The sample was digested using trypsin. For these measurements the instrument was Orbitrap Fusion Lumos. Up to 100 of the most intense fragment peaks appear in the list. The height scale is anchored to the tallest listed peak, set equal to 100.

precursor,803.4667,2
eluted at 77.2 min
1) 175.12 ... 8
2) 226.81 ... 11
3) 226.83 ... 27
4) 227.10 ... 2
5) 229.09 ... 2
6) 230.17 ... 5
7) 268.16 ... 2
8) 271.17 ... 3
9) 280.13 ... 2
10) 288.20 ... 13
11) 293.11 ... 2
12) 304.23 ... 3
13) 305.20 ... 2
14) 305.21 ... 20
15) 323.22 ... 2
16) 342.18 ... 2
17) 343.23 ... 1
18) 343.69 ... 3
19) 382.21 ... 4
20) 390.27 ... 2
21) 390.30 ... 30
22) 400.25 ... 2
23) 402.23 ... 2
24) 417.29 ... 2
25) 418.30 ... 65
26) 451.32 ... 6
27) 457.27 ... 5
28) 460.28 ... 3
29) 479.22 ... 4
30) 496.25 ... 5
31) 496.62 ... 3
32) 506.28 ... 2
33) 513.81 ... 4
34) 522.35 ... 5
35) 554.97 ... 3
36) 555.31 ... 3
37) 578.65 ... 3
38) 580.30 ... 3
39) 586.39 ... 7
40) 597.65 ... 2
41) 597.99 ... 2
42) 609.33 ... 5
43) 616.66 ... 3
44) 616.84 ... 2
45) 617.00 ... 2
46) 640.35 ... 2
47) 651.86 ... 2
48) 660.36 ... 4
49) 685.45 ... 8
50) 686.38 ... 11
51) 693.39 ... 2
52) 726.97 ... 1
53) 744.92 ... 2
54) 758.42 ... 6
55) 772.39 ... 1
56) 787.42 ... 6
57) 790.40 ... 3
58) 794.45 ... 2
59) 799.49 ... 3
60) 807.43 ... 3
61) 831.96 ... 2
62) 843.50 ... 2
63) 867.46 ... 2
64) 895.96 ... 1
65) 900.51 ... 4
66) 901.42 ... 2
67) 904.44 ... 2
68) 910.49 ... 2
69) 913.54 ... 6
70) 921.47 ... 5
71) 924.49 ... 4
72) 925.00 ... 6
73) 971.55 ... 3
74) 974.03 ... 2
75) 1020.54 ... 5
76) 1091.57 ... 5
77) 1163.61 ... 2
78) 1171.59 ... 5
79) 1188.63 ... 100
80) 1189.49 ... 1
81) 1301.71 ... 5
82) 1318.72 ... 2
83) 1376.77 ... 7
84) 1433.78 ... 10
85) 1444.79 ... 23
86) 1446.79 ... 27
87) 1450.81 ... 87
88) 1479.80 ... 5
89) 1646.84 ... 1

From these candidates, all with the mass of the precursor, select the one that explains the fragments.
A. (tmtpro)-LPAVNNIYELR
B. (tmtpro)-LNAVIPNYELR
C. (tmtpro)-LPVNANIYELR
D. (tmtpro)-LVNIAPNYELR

A, peptide (tmtpro)-LPAVNNIYELR.

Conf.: confident, 99%
Assigned peaks: y1 (175.12), y2 (288.20), y4 (580.30), y5 (693.39), y6 (807.43), y7 (921.47), y8 (1020.54), y9 (1091.57), y10 (1188.63), b1 (418.30), b3 (586.39), b4 (685.45), b5 (799.49), b6 (913.54), b9 (1318.72), y2-NH3 (271.17), y6-NH3 (790.40), y7-NH3 (904.44), y10-NH3 (1171.59), b9-NH3 (1301.71), a1 (390.30), precursor-H2O^2 (794.45), internal-NN (229.09), internal-PAV (268.16), internal-YE (293.11), internal-NNI (342.18), internal-PAVN (382.21), internal-PAVNN (496.25), internal-PAVNNI (609.33), intact tag (305.21)